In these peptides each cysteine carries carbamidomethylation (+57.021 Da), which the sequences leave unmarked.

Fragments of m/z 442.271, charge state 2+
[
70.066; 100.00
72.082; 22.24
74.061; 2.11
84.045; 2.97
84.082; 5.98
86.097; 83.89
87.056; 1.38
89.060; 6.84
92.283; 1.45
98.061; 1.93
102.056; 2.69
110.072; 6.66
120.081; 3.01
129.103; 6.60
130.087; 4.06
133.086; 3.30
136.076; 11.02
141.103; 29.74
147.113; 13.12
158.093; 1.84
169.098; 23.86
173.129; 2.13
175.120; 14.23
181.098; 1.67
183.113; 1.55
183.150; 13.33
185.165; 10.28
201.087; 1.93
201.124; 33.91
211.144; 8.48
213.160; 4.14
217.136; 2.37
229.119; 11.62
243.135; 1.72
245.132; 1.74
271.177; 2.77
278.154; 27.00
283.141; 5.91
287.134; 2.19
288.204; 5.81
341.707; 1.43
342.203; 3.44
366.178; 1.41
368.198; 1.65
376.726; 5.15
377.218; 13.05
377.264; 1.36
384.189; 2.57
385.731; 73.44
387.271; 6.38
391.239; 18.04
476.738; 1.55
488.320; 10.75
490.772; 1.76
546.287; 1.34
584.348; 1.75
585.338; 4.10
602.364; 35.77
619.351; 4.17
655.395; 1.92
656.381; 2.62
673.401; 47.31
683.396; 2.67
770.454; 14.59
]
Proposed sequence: LPANTVIR
Confidence: confident, 99%
Mods: none
Theoretical neutral mass: 882.5287 Da
Matched intensity: 79%
Bond coverage: 7 of 7
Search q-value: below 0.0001
Protein match: Band 7 domain-containing protein (FUG_LOCUS89535, A0A2H3H408)
Residues: 64-71
Annotation:
- 70.066: imm(P)
- 72.082: imm(V)
- 74.061: imm(T)
- 86.097: imm(L/I)
- 87.056: imm(N)
- 141.103: int(PA-28)
- 158.093: y1-17
- 169.098: int(PA)
- 173.129: int(TV-28)
- 175.120: y1
- 183.113: int(TV-18)
- 183.150: a2
- 185.165: int(VI-28)
- 201.124: int(TV)
- 211.144: b2
- 213.160: int(VI)
- 271.177: y2-17
- 283.141: int(PAN)
- 287.134: int(ANT)
- 288.204: y2
- 376.726: y7-18^2+
- 377.218: y7-17^2+
- 384.189: int(PANT)
- 385.731: y7^2+
- 387.271: y3
- 488.320: y4
- 584.348: y5-18
- 585.338: y5-17
- 602.364: y5
- 655.395: y6-18
- 656.381: y6-17
- 673.401: y6
- 770.454: y7

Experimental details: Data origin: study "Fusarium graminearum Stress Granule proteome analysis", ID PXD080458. The origin of the sample is Fusarium graminearum. Experimental condition: extract: stress granule-enriched fraction. The digesting enzyme was trypsin. Recorded on Q Exactive.